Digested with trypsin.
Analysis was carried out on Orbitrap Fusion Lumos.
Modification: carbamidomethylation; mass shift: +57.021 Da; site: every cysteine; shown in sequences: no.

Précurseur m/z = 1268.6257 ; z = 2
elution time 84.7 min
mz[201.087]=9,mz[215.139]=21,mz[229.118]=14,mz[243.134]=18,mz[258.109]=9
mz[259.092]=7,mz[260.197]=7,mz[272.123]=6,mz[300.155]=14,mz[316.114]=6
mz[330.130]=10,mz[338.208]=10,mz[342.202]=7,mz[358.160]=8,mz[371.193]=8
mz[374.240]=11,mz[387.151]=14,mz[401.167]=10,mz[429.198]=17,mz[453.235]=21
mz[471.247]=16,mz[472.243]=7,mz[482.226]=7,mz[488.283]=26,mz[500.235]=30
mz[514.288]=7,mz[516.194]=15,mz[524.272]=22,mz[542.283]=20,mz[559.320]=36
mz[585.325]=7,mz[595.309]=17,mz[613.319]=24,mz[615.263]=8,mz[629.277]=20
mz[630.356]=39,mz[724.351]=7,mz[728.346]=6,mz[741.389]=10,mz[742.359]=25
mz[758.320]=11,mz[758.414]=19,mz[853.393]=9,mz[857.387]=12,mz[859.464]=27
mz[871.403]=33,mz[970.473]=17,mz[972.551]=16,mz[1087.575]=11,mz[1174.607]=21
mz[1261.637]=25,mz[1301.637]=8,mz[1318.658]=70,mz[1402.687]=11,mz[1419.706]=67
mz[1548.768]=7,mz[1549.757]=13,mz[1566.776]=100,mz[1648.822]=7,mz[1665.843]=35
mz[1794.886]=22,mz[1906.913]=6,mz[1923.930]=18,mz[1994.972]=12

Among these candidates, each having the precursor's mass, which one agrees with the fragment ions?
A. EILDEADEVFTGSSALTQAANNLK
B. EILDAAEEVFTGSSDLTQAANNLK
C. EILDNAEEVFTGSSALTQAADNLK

Option B: EILDAAEEVFTGSSDLTQAANNLK.

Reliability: firm, 99%
Fragment ions:
mz,ion
201.087,int(AE)
215.139,a2
229.118,int(LD)
243.134,b2
258.109,int(DAA)
259.092,int(EE)
260.197,y2
272.123,int(AAE)
300.155,int(LDA)
330.130,int(AEE)
338.208,b3-H2O
342.202,int(ILD)
358.160,int(EEV)
371.193,int(LDAA)
374.240,y3
387.151,int(DAAE)
401.167,int(AAEE)
429.198,int(AEEV)
453.235,b4-H2O
471.247,b4
488.283,y4
514.288,a5
524.272,b5-H2O
542.283,b5
559.320,y5
585.325,a6
595.309,b6-H2O
613.319,b6
630.356,y6
724.351,b7-H2O
741.389,y7-NH3
742.359,b7
758.414,y7
853.393,b8-H2O
859.464,y8
871.403,b8
970.473,b9
972.551,y9
1087.575,y10
1174.607,y11
1261.637,y12
1301.637,y13-NH3
1318.658,y13
1402.687,y14-NH3
1419.706,y14
1548.768,y15-H2O
1549.757,y15-NH3
1566.776,y15
1648.822,y16-NH3
1665.843,y16
1794.886,y17
1923.930,y18
1994.972,y19